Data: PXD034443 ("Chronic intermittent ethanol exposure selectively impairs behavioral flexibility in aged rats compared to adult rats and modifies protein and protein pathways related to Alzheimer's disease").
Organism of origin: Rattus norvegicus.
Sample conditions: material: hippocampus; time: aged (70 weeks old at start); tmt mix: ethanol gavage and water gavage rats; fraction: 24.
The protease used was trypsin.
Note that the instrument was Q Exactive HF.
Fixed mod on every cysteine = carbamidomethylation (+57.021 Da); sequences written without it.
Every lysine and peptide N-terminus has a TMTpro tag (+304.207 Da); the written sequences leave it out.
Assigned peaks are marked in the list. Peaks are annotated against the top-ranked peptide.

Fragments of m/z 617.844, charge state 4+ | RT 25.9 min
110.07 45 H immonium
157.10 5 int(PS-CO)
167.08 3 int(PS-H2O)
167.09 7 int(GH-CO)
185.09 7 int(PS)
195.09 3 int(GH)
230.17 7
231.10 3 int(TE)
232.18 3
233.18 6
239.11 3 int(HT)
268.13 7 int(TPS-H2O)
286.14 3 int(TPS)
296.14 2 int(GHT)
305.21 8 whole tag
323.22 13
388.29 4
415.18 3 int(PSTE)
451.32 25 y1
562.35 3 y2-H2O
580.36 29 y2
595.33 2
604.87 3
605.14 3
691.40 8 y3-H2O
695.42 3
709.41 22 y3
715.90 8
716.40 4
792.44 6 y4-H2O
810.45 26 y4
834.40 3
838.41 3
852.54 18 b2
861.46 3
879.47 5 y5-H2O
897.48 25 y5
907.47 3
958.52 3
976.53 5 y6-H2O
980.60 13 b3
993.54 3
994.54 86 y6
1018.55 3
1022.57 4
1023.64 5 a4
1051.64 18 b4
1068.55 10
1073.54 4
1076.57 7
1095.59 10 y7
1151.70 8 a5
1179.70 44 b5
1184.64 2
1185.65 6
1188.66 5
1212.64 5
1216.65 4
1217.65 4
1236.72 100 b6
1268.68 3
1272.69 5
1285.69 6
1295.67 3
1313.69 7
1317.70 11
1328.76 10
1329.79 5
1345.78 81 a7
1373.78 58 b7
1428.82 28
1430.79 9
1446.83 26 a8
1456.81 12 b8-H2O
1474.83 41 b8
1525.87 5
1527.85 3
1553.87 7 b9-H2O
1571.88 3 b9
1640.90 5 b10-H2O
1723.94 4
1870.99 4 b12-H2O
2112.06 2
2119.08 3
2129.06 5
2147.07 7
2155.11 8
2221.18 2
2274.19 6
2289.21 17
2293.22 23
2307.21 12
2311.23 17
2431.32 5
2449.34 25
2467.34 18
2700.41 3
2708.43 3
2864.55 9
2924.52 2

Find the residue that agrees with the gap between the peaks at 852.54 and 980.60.
Between the peaks lies a gap of 128.06, matching glutamine (Q), for which the residue mass is 128.06.

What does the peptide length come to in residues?
14 residues.

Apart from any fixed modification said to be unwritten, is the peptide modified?
Modifications to report: none.

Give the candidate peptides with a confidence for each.
KDQAQGHTPSTEEK
Confidence: secure

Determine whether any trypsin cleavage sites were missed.
The peptide has 1, after K1.